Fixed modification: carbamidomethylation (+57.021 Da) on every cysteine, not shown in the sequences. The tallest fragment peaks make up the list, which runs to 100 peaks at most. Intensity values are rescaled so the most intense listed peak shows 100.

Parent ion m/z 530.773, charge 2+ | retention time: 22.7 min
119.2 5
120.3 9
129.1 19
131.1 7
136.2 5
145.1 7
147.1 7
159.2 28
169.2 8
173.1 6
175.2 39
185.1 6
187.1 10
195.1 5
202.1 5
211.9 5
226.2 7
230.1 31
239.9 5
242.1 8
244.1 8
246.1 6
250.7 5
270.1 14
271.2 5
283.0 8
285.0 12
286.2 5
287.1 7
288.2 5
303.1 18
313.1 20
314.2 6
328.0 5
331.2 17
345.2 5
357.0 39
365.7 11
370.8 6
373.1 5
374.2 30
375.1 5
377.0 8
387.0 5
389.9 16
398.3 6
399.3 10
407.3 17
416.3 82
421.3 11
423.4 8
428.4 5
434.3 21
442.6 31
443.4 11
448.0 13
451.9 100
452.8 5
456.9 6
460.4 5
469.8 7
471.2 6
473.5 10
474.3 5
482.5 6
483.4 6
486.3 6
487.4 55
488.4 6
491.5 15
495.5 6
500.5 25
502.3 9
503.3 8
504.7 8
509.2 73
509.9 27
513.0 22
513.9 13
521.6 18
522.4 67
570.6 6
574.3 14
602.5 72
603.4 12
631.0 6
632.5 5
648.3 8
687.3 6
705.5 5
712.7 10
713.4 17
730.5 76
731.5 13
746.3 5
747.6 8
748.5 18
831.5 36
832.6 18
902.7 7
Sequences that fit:
* [Carbamyl]-DATQDLAKR 0.90
Calculated monoisotopic mass: 1059.5309 Da | Bonds covered: 7 of 8 | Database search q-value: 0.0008 | Protein match: ATP synthase epsilon chain (atpC, A0A1S1P610) | Location: 106-114 | Order taken from the database: A7-K8
Annotation:
175.2  y1
374.2  y3
487.4  y4
602.5  y5
730.5  y6
365.7  y6^2
831.5  y7
416.3  y7^2
902.7  y8
451.9  y8^2
159.2  b1
230.1  b2
331.2  b3
574.3  b5
687.3  b6
713.4  y6-NH3
313.1  b3-H2O
131.1  a1
202.1  a2
303.1  a3 or y2
521.6  parent-H2O^2
375.1  y3 M+1
488.4  y4 M+1
603.4  y5 M+1
731.5  y6 M+1
832.6  y7 M+1

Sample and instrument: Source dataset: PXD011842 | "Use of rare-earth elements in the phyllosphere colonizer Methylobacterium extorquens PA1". Sample organism: Methylorubrum extorquens PA1. Experimental condition: strain: PA1; material: bacterial cells. The enzyme used for digestion was trypsin. For these measurements the instrument was Orbitrap Fusion and fragmentation was done by HCD. Low-resolution MS/MS; allow 0.5 m/z on fragment masses.